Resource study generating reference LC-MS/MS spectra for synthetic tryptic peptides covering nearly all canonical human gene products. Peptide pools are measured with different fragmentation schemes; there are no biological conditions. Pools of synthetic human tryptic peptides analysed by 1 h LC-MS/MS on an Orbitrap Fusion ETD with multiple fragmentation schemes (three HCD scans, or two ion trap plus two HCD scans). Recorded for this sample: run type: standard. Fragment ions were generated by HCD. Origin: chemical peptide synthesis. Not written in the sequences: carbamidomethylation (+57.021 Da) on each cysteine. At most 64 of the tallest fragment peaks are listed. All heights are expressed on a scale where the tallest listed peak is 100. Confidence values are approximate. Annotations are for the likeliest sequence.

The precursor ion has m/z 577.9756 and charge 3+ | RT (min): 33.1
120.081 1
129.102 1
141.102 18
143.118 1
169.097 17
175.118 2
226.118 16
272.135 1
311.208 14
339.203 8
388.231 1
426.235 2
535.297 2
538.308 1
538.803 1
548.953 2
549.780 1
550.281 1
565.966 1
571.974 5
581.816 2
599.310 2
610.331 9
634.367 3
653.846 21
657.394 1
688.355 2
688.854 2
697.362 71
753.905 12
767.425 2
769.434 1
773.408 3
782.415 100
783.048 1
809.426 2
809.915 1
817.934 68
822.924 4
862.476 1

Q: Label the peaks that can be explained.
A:
m/z 175.12: y1 +R
m/z 388.23: y4 +VGG
m/z 535.30: y5 +F
m/z 634.37: y6 +V
m/z 862.48: y8 +VE
m/z 538.31: y10 2+ +GR
m/z 581.82: y11 2+ +S
m/z 610.33: y12 2+ +G
m/z 653.85: y13 2+ +S
m/z 697.36: y14 2+ +S
m/z 753.91: y15 2+ +L
m/z 782.42: y16 2+ +G
m/z 817.93: y17 2+ +A
m/z 169.10: b2 +PA
m/z 226.12: b3 +G
m/z 339.20: b4 +L
m/z 426.24: b5 +S
m/z 549.78: b12 2+
m/z 599.31: b13 2+ +V
m/z 272.14: y3-NH3
m/z 688.36: y14-H2O 2+
m/z 688.85: y14-NH3 2+
m/z 773.41: y16-H2O 2+
m/z 809.43: y17-NH3 2+
m/z 141.10: a2
m/z 311.21: a4
m/z 571.97: prec-H2O 3+
m/z 120.08: Imm-F
m/z 550.28: b12 2+ 13C

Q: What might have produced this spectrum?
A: PAGLSSGSGRVEVFVGGR, 99%

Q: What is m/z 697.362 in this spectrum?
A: The peak at m/z 697.362 is the ion y14 2+, which here means the last 14 residues (SSGSGRVEVFVGGR), charge 2+.

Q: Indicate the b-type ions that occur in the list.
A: b2, b3, b4, b5, b12 and b13.

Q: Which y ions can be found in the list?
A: y1, y4, y5, y6, y8, y10, y11, y12, y13, y14, y15, y16 and y17.